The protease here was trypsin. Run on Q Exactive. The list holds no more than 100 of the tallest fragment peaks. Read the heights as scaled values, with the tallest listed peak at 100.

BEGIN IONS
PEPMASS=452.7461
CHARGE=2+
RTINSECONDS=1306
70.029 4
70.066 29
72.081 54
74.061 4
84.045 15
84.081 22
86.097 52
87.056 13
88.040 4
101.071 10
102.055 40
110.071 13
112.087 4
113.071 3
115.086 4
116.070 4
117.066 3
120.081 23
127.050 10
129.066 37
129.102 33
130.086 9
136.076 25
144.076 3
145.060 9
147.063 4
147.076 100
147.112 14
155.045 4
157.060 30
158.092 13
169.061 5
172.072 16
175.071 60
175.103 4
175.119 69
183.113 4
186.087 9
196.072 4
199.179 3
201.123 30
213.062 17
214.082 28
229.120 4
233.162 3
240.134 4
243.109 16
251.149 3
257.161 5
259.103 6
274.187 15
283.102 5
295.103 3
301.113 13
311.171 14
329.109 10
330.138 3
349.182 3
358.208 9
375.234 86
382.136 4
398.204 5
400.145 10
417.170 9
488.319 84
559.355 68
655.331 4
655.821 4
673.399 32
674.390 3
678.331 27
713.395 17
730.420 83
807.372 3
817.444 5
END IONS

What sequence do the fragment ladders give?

From precursor m/z 452.7461 and charge 2+, the neutral mass comes to 903.478 Da.

y-ion series, C-terminus onward, starting at 19.018 (water plus a proton):
y1 175.119: +156.101 = R
y2 274.187: +99.068 = V
y3 375.234: +101.047 = T
y4 488.319: +113.085 = L/I
y5 559.355: +71.036 = A
y6 673.399: +114.044 = N
y7 730.420: +57.021 = G
y8 817.444: +87.024 = S
From the last y ion up to MH+: 87.04 = S

b ladder as read from the N-terminus, with a proton (1.007) as the base:
b2 175.071: +174.064 = tentatively S + S
b ion 417.170: +242.099 = a gap that may be N + Q (this step gives no order)

The peptide in the match is SSGNAITVR, at 903.477 Da by calculation. The masses do not tell L from I, so that choice is not read from the ladders.

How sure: almost certain
Peak assignments: y1 = 175.12 | y2 = 274.19 | y3 = 375.23 | y4 = 488.32 | y5 = 559.36 | y6 = 673.40 | y7 = 730.42 | y8 = 817.44 | b2 = 175.07 | b5 = 417.17 | y1-NH3 = 158.09 | y2-NH3 = 257.16 | y3-NH3 = 358.21 | y7-NH3 = 713.40 | b2-H2O = 157.06 | b3-H2O = 214.08 | b4-NH3 = 329.11 | b5-NH3 = 400.15 | a2 = 147.08 | internal-SG-CO = 117.07 | internal-SG-H2O = 127.05 | internal-GN-CO = 144.08 | internal-SG = 145.06 | internal-GN = 172.07 | internal-TV-H2O = 183.11 | internal-NA = 186.09 | internal-TV = 201.12 | internal-GNA = 243.11 | internal-SGN = 259.10 | internal-SGNA = 330.14 | V immonium = 72.08 | T immonium = 74.06 | L/I immonium = 86.10 | N immonium = 87.06 | R-NH3 immonium = 112.09